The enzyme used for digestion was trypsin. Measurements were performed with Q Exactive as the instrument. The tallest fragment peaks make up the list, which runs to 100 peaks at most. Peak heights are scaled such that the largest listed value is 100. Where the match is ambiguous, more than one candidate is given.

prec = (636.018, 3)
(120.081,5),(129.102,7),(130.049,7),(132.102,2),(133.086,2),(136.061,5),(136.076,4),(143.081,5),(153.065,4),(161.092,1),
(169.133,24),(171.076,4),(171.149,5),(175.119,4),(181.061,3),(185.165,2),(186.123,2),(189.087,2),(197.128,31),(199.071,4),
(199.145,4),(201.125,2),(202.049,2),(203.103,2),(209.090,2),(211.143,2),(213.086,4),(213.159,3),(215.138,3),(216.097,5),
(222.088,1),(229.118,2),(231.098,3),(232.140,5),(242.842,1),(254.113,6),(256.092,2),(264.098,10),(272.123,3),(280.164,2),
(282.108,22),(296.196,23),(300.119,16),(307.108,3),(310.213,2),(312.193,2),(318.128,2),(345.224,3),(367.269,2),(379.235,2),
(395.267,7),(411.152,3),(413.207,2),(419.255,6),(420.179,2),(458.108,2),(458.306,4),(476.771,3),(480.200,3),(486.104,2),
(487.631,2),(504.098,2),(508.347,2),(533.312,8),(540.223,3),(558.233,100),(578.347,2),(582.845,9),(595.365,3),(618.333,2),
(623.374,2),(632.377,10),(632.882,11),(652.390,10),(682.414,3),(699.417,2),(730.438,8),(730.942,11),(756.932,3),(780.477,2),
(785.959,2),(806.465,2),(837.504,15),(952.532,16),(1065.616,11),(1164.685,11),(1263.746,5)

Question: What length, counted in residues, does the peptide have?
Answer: 18 residues long.

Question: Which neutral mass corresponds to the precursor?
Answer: Evaluating 3 × (m/z − 1.00728) gives 1905.032 Da.

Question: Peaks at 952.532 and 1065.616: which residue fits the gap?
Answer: The two peaks differ by 113.084; this matches leucine or isoleucine (L/I), residue mass 113.084.

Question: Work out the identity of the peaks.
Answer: {"y1+": 175.119, "y2+": 232.140, "y3+": 345.224, "y4+": 458.306, "y5+": 595.365, "y6+": 652.390, "y7+": 780.477, "y8+": 837.504, "y8++": 419.255, "y9+": 952.532, "y9++": 476.771, "y10+": 1065.616, "y10++": 533.312, "y11+": 1164.685, "y11++": 582.845, "y12+": 1263.746, "y12++": 632.377, "y14++": 730.438, "b1+": 130.049, "b3+": 318.128, "y5-NH3+": 578.347, "y12-H2O++": 623.374, "y15-H2O++": 785.959, "b2-H2O+": 199.071, "b3-H2O+": 300.119, "a2+": 189.087, "int PVV": 296.196, "int PVVV": 395.267, "int PVVVI": 508.347, "y12++ isotope": 632.882, "y14++ isotope": 730.942}

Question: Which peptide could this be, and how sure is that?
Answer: [Acetyl]-SSTEPVVVIDGKGHLLGR, probability 99%

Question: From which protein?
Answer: Ribosomal protein L16a (AFUA_1G05990, Q4WJH1, Aspergillus fumigatus), residues 2 to 19.